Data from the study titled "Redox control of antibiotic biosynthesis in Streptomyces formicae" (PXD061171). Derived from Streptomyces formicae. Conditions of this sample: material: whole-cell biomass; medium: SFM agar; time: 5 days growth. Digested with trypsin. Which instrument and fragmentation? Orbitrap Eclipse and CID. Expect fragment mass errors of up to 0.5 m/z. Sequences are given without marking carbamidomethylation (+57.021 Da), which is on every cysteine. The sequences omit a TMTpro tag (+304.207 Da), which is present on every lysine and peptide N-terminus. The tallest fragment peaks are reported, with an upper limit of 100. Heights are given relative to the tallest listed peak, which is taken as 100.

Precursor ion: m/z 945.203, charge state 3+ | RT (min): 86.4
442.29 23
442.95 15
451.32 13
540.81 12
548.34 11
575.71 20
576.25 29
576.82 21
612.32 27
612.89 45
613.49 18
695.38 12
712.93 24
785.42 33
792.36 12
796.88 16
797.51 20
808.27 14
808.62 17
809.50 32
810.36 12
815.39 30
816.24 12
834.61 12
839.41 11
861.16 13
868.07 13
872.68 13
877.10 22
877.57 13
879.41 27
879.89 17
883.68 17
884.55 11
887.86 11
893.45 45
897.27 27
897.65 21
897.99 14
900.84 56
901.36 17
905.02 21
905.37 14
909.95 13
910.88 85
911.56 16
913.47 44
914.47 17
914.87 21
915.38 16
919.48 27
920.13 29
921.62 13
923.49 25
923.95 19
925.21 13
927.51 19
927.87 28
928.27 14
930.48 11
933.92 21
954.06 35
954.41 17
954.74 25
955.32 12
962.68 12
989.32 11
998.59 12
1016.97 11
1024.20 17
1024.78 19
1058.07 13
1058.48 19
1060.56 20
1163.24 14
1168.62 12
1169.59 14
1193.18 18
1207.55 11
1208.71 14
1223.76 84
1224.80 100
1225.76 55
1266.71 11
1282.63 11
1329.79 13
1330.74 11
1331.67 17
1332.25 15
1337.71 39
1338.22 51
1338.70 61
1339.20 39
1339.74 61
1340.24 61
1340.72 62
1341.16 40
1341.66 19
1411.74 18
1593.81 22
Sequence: NEFLMGTALESLPQDKK (probable, 90%)
Modified residues: only the fixed ones
Monoisotopic mass: 2832.5877 Da
Backbone bonds with an ion: 9 of 16
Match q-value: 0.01
Observed mass: 2832.587 Da
Assignments: 1223.76 y5, 919.48 y11^2, 808.62 b4, 883.68 y2, 451.32 y1, 695.38 b3, 1168.62 b8, 998.59 y3, 884.55 y2 13C, 548.34 b2